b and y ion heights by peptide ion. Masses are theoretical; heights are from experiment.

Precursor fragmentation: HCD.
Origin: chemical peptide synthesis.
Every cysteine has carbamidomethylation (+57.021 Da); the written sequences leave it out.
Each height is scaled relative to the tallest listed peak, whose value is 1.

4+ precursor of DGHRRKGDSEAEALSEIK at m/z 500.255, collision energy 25
147.113 0.08 (y1+)
238.639 0.02 (y4++)
260.197 0.17 (y2+)
295.181 0.21 (y5++)
330.700 0.11 (y6++)
380.183 0.11 (b10+++)
389.239 0.05 (y3+)
403.862 0.54 (b11+++)
430.740 0.06 (y8++)
446.876 0.65 (b12+++)
461.734 0.07 (b8++)
470.555 0.51 (b13+++)
476.271 1.00 (y4+)
508.250 0.06 (b14+++)
569.771 0.35 (b10++)
589.356 0.64 (y5+)
596.291 0.04 (y11++)
605.290 0.80 (b11++)
660.393 0.59 (y6+)
669.811 0.94 (b12++)
705.329 0.90 (b13++)
761.871 0.04 (b14++)
789.435 0.13 (y7+)
860.472 0.04 (y8+)
869.909 0.03 (b16++)

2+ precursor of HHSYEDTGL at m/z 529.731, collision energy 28
132.102 0.56 (y1+)
189.123 1.00 (y2+)
263.114 0.01 (b4++)
275.125 0.54 (b2+)
290.171 0.21 (y3+)
327.635 0.15 (b5++)
362.157 0.12 (b3+)
385.149 0.38 (b6++)
405.198 0.03 (y4+)
435.672 0.40 (b7++)
464.183 0.28 (b8++)
525.220 0.14 (b4+)
534.241 0.01 (y5+)
654.263 0.40 (b5+)
769.290 0.69 (b6+)
870.338 0.47 (b7+)
927.359 0.68 (b8+)

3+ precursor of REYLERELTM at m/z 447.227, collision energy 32
150.058 1.00 (y1+)
251.106 0.15 (y2+)
286.151 0.13 (b2+)
424.225 0.42 (b6++)
449.214 0.25 (b3+)
488.746 0.98 (b7++)
545.288 0.45 (b8++)
562.298 0.15 (b4+)
595.812 0.32 (b9++)
778.376 0.13 (y6+)

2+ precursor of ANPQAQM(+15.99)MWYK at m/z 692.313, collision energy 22
147.113 0.02 (y1+)
186.087 0.04 (b2+)
482.236 0.01 (b5+)
599.773 1.00 (y9++)
656.794 0.01 (y10++)
774.331 0.03 (y5+)
902.390 0.03 (y6+)
973.427 0.07 (y7+)
1101.486 0.01 (y8+)
1198.538 0.08 (y9+)

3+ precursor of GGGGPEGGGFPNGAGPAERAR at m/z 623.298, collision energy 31
115.050 0.01 (b2+)
172.072 0.02 (b3+)
175.119 0.02 (y1+)
229.093 0.06 (b4+)
326.146 0.02 (b5+)
378.709 0.01 (y7++)
402.257 0.01 (y3+)
414.228 0.01 (y8++)
442.738 0.01 (y9++)
455.188 0.03 (b6+)
499.760 0.01 (y10++)
512.210 0.01 (b7+)
548.286 0.25 (y11++)
621.821 0.05 (y12++)
650.331 0.15 (y13++)
678.842 0.38 (y14++)
707.353 1.00 (y15++)
771.874 0.31 (y16++)
820.400 0.27 (y17++)
848.911 0.03 (y18++)
877.422 0.02 (y19++)

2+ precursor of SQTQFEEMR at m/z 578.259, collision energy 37
175.119 0.28 (y1+)
216.098 0.58 (b2+)
306.159 0.45 (y2+)
317.146 0.09 (b3+)
435.202 0.24 (y3+)
564.245 0.28 (y4+)
711.313 0.73 (y5+)
839.372 0.35 (y6+)
940.419 1.00 (y7+)

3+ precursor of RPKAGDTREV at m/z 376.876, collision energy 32
227.150 0.23 (b4++)
254.161 0.50 (b2+)
255.661 0.04 (b5++)
313.174 0.05 (b6++)
382.256 0.39 (b3+)
403.230 0.08 (y3+)
438.233 0.03 (y8++)
453.293 0.04 (b4+)
486.759 0.05 (y9++)
504.278 1.00 (y4+)
506.270 0.04 (b9++)
510.315 0.04 (b5+)
619.305 0.18 (y5+)
625.342 0.05 (b6+)
676.326 0.50 (y6+)
747.363 0.23 (y7+)
875.458 0.03 (y8+)

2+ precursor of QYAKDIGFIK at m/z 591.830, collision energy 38
147.113 1.00 (y1+)
260.197 0.18 (y2+)
292.129 0.05 (b2+)
407.265 0.45 (y3+)
464.287 0.15 (y4+)
577.371 0.15 (y5+)
692.398 0.14 (y6+)
820.493 0.07 (y7+)
891.530 0.16 (y8+)

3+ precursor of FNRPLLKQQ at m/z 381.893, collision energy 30
147.076 1.00 (y1+)
209.614 0.22 (b3++)
262.119 0.13 (b2+)
275.135 0.53 (y2+)
314.682 0.02 (b5++)
363.729 0.06 (y6++)
403.230 0.82 (y3+)
418.220 0.66 (b3+)
435.271 0.04 (b7++)
441.780 0.26 (y7++)
498.801 0.99 (y8++)
499.301 0.78 (b8++)
515.273 0.07 (b4+)
516.314 0.43 (y4+)
628.357 0.36 (b5+)
726.451 0.15 (y6+)
741.441 0.18 (b6+)
869.536 0.13 (b7+)

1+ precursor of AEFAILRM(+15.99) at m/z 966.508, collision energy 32
166.053 0.03 (y1+)
201.087 0.07 (b2+)
348.155 0.44 (b3+)
419.193 1.00 (b4+)
532.277 0.62 (b5+)
645.361 0.23 (b6+)
766.428 0.21 (y6+)
801.462 0.56 (b7+)

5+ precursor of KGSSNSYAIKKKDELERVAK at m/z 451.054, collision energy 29
137.081 0.03 (b3++)
147.113 0.10 (y1+)
159.113 0.01 (y3++)
186.124 0.01 (b2+)
218.150 0.03 (y2+)
237.163 0.01 (y4++)
237.619 0.01 (b5++)
273.156 0.02 (b3+)
281.135 0.01 (b6++)
317.218 0.01 (y3+)
358.227 0.04 (y6++)
360.188 0.08 (b4+)
405.907 0.01 (y10+++)
422.748 0.06 (y7++)
448.605 0.16 (y11+++)
473.319 0.01 (y4+)
474.231 0.11 (b5+)
480.261 0.06 (y8++)
486.300 0.24 (y12+++)
509.979 1.00 (y13+++)
518.775 0.02 (b10++)
561.263 0.21 (b6+)
564.333 0.32 (y14+++)
582.822 0.01 (b11++)
593.344 0.13 (y15+++)
602.362 0.04 (y5+)
608.356 0.20 (y10++)
660.369 0.02 (y17+++)
672.404 0.20 (y11++)
715.446 0.02 (y6+)
724.326 0.02 (b7+)
728.946 0.05 (y12++)
764.464 0.06 (y13++)
844.489 0.02 (y7+)
959.516 0.02 (y8+)
1087.611 0.02 (y9+)

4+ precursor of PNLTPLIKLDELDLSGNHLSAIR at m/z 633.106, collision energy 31
175.119 0.14 (y1+)
212.103 0.46 (b2+)
288.203 0.03 (y2+)
325.187 0.19 (b3+)
348.711 0.08 (y6++)
426.235 0.20 (b4+)
434.243 0.06 (y8++)
446.272 0.23 (y4+)
477.759 0.10 (y9++)
495.821 0.04 (b9++)
534.301 0.18 (y10++)
559.356 0.15 (y5+)
591.815 0.15 (y11++)
594.323 0.15 (y16+++)
632.018 0.06 (y17+++)
636.372 0.10 (b6+)
648.357 0.10 (y12++)
657.690 0.03 (b18+++)
695.384 0.03 (b19+++)
702.064 1.00 (y19+++)
712.878 0.11 (y13++)
724.395 0.06 (b20+++)
735.746 0.26 (y20+++)
749.456 0.10 (b7+)
770.392 0.26 (y14++)
773.441 0.22 (y21+++)
811.455 0.32 (y22+++)
826.934 0.32 (y15++)
867.480 0.11 (y8+)
890.981 0.17 (y16++)
947.523 0.08 (y17++)
954.512 0.11 (y9+)
1004.065 0.04 (y18++)
1052.592 0.12 (y19++)
1067.596 0.05 (y10+)
1182.623 0.03 (y11+)